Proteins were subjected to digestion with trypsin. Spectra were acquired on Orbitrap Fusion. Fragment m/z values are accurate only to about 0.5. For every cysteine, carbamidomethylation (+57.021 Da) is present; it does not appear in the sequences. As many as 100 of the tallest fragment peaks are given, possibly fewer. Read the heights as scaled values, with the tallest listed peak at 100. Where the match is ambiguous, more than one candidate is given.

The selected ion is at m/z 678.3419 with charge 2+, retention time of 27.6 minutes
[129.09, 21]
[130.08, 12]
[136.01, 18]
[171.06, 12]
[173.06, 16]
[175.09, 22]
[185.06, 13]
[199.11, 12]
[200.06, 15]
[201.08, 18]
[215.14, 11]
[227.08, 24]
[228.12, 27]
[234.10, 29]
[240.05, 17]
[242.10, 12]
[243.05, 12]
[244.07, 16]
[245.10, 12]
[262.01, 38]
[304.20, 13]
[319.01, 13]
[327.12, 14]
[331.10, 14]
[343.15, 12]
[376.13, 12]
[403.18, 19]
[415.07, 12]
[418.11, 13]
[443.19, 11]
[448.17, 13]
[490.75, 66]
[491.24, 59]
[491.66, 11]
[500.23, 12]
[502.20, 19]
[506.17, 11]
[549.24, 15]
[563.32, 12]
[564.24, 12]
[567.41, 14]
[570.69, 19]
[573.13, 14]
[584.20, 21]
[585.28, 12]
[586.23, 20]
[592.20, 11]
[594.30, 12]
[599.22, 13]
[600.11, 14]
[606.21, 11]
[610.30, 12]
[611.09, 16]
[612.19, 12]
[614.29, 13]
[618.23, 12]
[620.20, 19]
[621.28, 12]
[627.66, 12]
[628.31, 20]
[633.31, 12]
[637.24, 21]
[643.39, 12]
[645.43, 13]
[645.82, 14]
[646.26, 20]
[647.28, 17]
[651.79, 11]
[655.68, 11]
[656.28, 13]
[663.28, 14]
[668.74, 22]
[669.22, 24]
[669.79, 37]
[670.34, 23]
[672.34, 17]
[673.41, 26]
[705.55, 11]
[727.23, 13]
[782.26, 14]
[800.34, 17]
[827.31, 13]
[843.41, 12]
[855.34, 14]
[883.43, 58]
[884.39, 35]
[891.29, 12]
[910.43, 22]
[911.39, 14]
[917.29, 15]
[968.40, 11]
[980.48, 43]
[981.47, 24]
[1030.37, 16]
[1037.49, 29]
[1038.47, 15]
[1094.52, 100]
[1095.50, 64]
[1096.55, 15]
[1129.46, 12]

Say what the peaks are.
175.09,y1 +R
304.20,y2 +E
403.18,y3 +V
502.20,y4 +V
672.34,y6 +GI
883.43,y8 +PN
980.48,y9 +P
490.75,y9(2+)
1037.49,y10 +G
1094.52,y11 +G
262.01,b2 +TC
319.01,b3 +G
376.13,b4 +G
244.07,b2-18
234.10,a2
669.22,precursor-18(2+)
884.39,y8+i
981.47,y9+i
1038.47,y10+i
1095.50,y11+i

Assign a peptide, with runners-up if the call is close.
* TCGGPPNGIVVER, probability 99%

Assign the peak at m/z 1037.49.
m/z 1037.49, ion y10, the last 10 residues (GPPNGIVVER), charge 1+.

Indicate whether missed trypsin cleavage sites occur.
Zero missed sites.

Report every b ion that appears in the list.
b2, b3 and b4.